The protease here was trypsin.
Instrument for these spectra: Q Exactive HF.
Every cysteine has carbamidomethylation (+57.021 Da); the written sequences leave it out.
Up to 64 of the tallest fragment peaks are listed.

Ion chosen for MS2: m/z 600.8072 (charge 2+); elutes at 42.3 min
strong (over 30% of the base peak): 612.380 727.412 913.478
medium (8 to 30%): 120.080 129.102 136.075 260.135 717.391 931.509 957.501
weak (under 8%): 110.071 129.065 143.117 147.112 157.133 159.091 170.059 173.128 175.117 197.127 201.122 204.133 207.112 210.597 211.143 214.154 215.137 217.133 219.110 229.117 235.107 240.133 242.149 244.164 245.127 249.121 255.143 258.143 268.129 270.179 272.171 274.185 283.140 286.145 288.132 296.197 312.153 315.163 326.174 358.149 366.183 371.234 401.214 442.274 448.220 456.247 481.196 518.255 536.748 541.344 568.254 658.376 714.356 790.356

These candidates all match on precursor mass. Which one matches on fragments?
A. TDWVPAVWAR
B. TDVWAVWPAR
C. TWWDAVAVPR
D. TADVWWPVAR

C = TWWDAVAVPR.

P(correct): 99%
Annotation:
175.117  y1
272.171  y2
371.234  y3
442.274  y4
541.344  y5
612.380  y6
727.412  y7
913.478  y8
288.132  b2
255.143  y2-NH3
260.135  a2
197.127  int. VP
242.149  int. AVA
270.179  int. VAV
159.091  imm(W)